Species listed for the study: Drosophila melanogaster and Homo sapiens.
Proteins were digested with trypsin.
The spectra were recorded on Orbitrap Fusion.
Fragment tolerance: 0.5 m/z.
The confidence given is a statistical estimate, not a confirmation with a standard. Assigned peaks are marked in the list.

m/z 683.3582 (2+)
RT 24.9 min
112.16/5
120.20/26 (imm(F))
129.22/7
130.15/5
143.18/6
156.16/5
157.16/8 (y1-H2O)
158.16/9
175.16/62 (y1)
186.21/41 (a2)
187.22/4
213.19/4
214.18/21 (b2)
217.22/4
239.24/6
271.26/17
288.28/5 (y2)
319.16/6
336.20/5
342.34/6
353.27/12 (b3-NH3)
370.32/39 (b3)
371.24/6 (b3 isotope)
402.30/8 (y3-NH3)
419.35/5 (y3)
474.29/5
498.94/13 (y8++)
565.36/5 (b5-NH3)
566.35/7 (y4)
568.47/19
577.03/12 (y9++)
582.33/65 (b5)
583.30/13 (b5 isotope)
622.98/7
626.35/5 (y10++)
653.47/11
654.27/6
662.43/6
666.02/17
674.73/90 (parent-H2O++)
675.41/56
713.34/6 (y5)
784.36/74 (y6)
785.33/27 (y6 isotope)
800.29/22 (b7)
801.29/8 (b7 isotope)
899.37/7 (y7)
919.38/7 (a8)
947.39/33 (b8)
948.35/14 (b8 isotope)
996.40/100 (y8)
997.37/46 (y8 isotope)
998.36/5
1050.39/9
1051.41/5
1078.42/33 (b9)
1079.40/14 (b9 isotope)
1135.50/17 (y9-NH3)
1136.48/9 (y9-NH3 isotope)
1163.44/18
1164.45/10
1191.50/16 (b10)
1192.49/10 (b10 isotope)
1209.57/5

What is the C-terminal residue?
The residue is arginine (R).

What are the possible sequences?
  NVRPDAFFMLR, probability 0.99

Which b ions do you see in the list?
b2, b3, b5, b7, b8, b9 and b10.

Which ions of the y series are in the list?
y1, y2, y3, y4, y5, y6, y7, y8, y9 and y10.

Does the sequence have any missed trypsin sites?
No site was missed.

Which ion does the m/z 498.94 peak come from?
The ion observed at m/z 498.94 is y8++. It represents the last 8 residues (PDAFFMLR), charge 2+.